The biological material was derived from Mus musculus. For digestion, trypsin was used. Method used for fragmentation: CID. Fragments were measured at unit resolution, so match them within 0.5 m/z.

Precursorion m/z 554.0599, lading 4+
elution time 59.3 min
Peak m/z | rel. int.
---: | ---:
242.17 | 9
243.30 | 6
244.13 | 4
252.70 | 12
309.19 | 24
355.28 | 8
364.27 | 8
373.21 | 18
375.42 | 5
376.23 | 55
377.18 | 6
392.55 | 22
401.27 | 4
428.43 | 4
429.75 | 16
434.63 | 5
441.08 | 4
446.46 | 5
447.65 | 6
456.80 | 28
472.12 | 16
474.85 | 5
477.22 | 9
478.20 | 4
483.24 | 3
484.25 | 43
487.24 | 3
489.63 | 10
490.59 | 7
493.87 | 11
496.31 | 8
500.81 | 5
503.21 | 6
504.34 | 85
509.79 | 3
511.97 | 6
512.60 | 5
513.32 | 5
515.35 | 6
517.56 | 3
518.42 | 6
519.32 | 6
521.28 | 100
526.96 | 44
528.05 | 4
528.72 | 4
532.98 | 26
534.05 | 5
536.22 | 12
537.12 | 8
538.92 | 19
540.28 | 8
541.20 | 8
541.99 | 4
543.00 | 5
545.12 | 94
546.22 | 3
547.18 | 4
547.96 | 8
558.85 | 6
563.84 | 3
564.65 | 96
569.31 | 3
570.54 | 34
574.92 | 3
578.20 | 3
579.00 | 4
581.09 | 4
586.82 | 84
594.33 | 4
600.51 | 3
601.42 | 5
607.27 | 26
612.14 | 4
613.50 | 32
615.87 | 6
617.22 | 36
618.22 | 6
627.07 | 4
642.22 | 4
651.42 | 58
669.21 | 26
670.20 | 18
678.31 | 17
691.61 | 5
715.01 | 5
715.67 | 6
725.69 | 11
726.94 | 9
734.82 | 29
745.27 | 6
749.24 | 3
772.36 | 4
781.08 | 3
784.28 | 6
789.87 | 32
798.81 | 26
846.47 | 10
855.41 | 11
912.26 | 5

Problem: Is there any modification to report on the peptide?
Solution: Yes, modified as follows: a TMT 6/10/11-plex tag on the N-terminus and a TMT 6/10/11-plex tag on K16.

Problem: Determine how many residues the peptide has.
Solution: The peptide is 16 residues long.

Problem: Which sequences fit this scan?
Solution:
1) (tmt)-ELPTGGQEGEQLQLQK(tmt) (prob. 0.99)

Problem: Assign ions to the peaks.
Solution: y1 376.23; y2 504.34; y2(2+) 252.70; y3 617.22; y3(2+) 309.19; y4(2+) 373.21; y5(2+) 429.75; y6(2+) 493.87; y8(2+) 586.82; y9(2+) 651.42; b2 472.12; b3 569.31; b6 784.28; b8(2+) 521.28; b11(2+) 678.31; b13(2+) 798.81; b14(2+) 855.41; b11-H2O(2+) 669.21; b13-H2O(2+) 789.87; b14-H2O(2+) 846.47; b12(2+) or y11-H2O(2+) 734.82; y1 isotope 377.18; y3 isotope 618.22

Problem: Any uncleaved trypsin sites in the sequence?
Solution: There are none.

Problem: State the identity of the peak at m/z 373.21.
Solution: Peak m/z 373.21 -> y4(2+): the last 4 residues (QLQK), charge 2+.

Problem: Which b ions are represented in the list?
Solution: b2, b3, b6, b8, b11, b13 and b14.

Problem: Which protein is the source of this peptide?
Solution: Synaptosomal-associated protein 47 (Snap47, Q8R570), residues 335 to 350.